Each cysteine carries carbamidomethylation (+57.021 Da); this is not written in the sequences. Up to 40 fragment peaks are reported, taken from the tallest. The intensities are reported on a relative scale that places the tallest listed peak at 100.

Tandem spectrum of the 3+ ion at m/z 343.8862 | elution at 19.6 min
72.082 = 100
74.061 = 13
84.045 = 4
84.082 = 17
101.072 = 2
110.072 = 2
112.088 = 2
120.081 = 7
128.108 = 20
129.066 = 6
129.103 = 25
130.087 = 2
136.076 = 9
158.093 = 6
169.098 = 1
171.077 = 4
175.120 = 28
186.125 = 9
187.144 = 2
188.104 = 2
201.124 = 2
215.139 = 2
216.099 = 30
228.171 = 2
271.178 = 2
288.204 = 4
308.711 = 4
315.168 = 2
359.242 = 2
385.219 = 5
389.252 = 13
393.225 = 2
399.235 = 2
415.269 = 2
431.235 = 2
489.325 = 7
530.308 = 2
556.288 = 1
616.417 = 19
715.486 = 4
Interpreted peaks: 72.082 [Imm-V], 216.099 [internal-TN], 175.120 [y1+], 616.417 [y5+], 84.082 [Imm-K-NH3], 74.061 [Imm-T], 389.252 [y3+], 186.125 [y3-H2O++], 158.093 [y1-NH3+], 288.204 [y2+], 308.711 [y5++], 715.486 [y6+], 315.168 [b3+], 271.178 [y2-NH3+], 187.144 [internal-TL-CO], 201.124 [b2+], 112.088 [Imm-R-NH3], 215.139 [internal-TL], 415.269 [y7++], 188.104 [internal-TN-CO], 228.171 [internal-VK]
What it could be: {"VTNVKVTLR": "secure"}
Modifications: none
Molecular formula: C45H84N14O13
Mass error: +2.5 ppm
Matched intensity: 72%
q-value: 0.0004
Protein match: Heat shock protein 75 kDa, mitochondrial (TRAP1, Q12931)
Position in protein: 594-602
Organism: Homo sapiens
Observed mass: 1028.637 Da
Order not fixed by the main ion series: V1-T2, K5-V6

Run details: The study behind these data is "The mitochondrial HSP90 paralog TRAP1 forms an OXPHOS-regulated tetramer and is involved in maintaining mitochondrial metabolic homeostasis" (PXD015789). This one is from Homo sapiens. The sample: strain: HEK293T; material: mitochondrial lysate pull-down; treatment: bait: TRAP1 ΔStrap (hyperactive ATPase). Digestion enzyme: trypsin. How were the spectra acquired? On Q Exactive, using HCD.